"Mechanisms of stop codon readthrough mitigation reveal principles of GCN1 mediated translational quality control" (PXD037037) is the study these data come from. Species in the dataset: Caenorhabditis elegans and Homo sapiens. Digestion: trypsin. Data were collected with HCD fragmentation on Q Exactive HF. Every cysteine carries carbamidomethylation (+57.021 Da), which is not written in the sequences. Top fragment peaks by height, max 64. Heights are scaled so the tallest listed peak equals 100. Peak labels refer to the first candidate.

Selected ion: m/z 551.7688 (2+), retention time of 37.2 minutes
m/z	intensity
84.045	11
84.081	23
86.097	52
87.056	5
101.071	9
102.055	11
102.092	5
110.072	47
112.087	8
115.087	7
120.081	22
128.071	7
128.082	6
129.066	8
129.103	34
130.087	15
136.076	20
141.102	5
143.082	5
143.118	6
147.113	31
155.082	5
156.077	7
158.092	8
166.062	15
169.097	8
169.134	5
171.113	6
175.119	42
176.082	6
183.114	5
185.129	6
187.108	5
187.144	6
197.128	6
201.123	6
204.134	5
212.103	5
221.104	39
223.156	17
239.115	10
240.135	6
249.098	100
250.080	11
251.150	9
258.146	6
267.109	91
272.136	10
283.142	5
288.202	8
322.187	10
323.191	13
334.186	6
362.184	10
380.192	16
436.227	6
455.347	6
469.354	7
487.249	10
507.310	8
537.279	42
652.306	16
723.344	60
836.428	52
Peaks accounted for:
y1 +R: 175.119
y3 +FN: 436.227
y4 +T: 537.279
y5 +D: 652.306
y6 +A: 723.344
y7 +I: 836.428
y8^2 +H: 487.249
b2 +EH: 267.109
b3 +I: 380.192
y1-NH3: 158.092
y2-NH3: 272.136
b2-H2O: 249.098
b3-H2O: 362.184
a1: 102.055
a2: 239.115
int(IA): 185.129
int(HI-CO): 223.156
int(HI): 251.150
int(HIA): 322.187
immonium E-H2O: 84.045
immonium L/I: 86.097
immonium N: 87.056
immonium H: 110.072
immonium R-NH3: 112.087
immonium F: 120.081
Rank 1: EHIADTFNR [0.99]
Chemical formula: C47H71N15O16
Monoisotopic mass: 1101.5203 Da
Bonds covered: 7 of 8
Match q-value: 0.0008
Source protein: Kynurenine 3-monooxygenase (kmo-1, Q21795)
Organism: Caenorhabditis elegans